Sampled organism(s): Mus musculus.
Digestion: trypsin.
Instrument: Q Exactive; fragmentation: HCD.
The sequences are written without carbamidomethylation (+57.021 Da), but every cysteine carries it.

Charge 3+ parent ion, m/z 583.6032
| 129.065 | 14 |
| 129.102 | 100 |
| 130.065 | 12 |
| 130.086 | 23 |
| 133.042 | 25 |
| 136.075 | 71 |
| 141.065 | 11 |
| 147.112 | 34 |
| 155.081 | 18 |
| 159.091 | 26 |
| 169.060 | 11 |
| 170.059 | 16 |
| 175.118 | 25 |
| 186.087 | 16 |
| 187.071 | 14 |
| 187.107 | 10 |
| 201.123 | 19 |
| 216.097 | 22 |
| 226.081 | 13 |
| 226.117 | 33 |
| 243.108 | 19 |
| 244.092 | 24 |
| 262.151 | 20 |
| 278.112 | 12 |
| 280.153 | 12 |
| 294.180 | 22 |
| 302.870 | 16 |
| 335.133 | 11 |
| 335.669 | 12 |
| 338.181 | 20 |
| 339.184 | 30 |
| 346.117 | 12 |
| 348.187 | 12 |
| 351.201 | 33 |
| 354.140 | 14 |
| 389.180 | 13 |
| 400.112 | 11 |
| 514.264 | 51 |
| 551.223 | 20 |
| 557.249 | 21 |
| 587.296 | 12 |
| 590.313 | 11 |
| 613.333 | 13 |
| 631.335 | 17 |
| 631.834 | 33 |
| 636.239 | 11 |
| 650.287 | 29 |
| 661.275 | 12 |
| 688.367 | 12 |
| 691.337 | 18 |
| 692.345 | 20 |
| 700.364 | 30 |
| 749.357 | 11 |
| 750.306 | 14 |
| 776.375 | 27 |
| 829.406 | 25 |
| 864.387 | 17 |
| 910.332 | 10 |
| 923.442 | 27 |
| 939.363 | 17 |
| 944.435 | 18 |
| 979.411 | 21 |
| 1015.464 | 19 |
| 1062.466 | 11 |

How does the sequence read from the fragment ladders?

The neutral mass of the precursor (m/z 583.6032, 3+) is 1747.788 Da.

y ladder as read from the C-terminus, with water plus a proton (19.018) as the base:
y1 147.112: +128.094 = K
y2 294.180: +147.068 = F
y3 351.201: +57.021 = G
y4 514.264: +163.063 = Y
y5 613.333: +99.069 = V
y6 700.364: +87.031 = S
y7 829.406: +129.042 = E
y8 944.435: +115.029 = D
y9 1015.464: +71.029 = A
Whole peptide (MH+) minus the last y ion: 733.33 = an open gap

That gives <gap 733.33>ADESVYGFK; these steps do not settle the rest.

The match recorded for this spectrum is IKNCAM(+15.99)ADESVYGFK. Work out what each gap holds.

The gap of 733.33 is IKNC(+57.02)AM(+15.99), calculated 733.325.
Calculated mass 1747.791 Da; observed 1747.788 Da.

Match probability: 99%
Interpreted peaks: y1 = 147.112, y2 = 294.180, y3 = 351.201, y4 = 514.264, y5 = 613.333, y6 = 700.364, y7 = 829.406, y8 = 944.435, y9 = 1015.464, b5 = 587.296, y1-H2O = 129.102, y1-NH3 = 130.086, internal NCA = 346.117, Imm-C(cam) = 133.042, Imm-Y = 136.075